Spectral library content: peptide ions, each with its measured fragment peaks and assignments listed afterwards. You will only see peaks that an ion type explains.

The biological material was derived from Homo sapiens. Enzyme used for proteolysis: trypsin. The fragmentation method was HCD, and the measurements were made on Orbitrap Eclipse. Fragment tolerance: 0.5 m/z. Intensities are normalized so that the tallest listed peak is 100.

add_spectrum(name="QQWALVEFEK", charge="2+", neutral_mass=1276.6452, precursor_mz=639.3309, data={101.14: (6, "a1"), 119.99: (12, "imm F"), 129.05: (22, "y1-H2O"), 147.09: (18, "y1"), 159.12: (33, "imm W"), 229.12: (6, "a2"), 239.15: (18, "b2-H2O"), 257.08: (17, "b2"), 276.19: (12, "y2"), 423.20: (20, "y3"), 426.14: (33, "b3-NH3"), 427.03: (12, "b3-NH3 13C"), 497.15: (32, "b4-NH3"), 514.27: (6, "b4"), 534.25: (12, "y4-H2O"), 552.27: (32, "y4"), 630.55: (100, "prec-H2O 2+"), 651.38: (46, "y5"), 652.30: (19, "y5 13C"), 708.37: (8, "b6-H2O"), 764.45: (41, "y6"), 765.61: (19, "y6 13C"), 835.50: (63, "y7"), 836.45: (21, "y7 13C"), 1021.63: (29, "y8"), 1113.48: (11, "b9-H2O")})
Match probability: 0.99

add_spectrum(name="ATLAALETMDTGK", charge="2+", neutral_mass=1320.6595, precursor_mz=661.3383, data={155.07: (27, "b2-H2O"), 173.10: (37, "b2"), 204.11: (18, "y2"), 268.18: (61, "b3-H2O"), 286.23: (17, "b3"), 305.13: (21, "y3"), 357.25: (36, "b4"), 410.27: (21, "b5-H2O"), 420.13: (19, "y4"), 428.20: (21, "b5"), 551.18: (18, "y5"), 763.38: (24, "y7-H2O"), 781.37: (63, "y7"), 782.39: (20, "y7 13C"), 894.53: (69, "y8"), 895.48: (27, "y8 13C"), 965.50: (100, "y9"), 966.45: (30, "y9 13C"), 1036.50: (44, "y10"), 1037.46: (16, "y10 13C")})
Match probability: 0.99

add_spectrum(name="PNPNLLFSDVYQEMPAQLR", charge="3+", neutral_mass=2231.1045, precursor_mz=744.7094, data={120.04: (11, "imm F"), 136.09: (27, "imm Y"), 212.07: (16, "b2"), 416.25: (6, "y3"), 487.25: (10, "y4"), 519.24: (5, "b5-NH3"), 536.29: (21, "b5"), 567.31: (7, "y5-NH3"), 584.41: (100, "y5"), 585.36: (36, "y5 13C"), 649.35: (27, "b6"), 650.46: (11, "b6 13C"), 715.38: (40, "y6"), 716.43: (17, "y6 13C"), 796.37: (6, "b7"), 844.46: (43, "y7"), 845.47: (20, "y7 13C"), 955.50: (8, "y8-NH3"), 956.40: (5, "y8-NH3 13C"), 972.62: (26, "y8"), 973.54: (15, "y8 13C"), 998.57: (19, "b9"), 999.48: (15, "b9 13C"), 1080.54: (7, "b10-NH3"), 1097.57: (14, "b10"), 1098.62: (10, "b10 13C"), 1135.56: (14, "y9"), 1136.53: (8, "y9 13C"), 1260.67: (7, "b11")})
Match probability: 0.99

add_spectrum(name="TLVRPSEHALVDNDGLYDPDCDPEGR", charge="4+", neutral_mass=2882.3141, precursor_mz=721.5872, data={136.09: (82, "imm Y"), 444.84: (100, "y8 2+"), 458.23: (84, "y4"), 459.22: (31, "y4 13C"), 496.34: (24, "b9 2+"), 552.93: (22, "b10 2+"), 602.56: (42, "b11 2+"), 660.08: (30, "b12 2+"), 676.32: (25, "y6"), 783.62: (20, "y14 2+ or b7"), 791.33: (48, "y7"), 802.79: (98, "b15 2+"), 859.89: (43, "b16 2+"), 888.46: (100, "y8"), 928.40: (21, "y25 3+"), 998.84: (16, "b18 2+"), 1003.42: (34, "y9"), 1004.42: (18, "y9 13C"), 1087.72: (23, "b10-NH3"), 1104.58: (19, "b10 or b20 2+"), 1204.76: (15, "b22-H2O 2+")})
Match probability: 0.99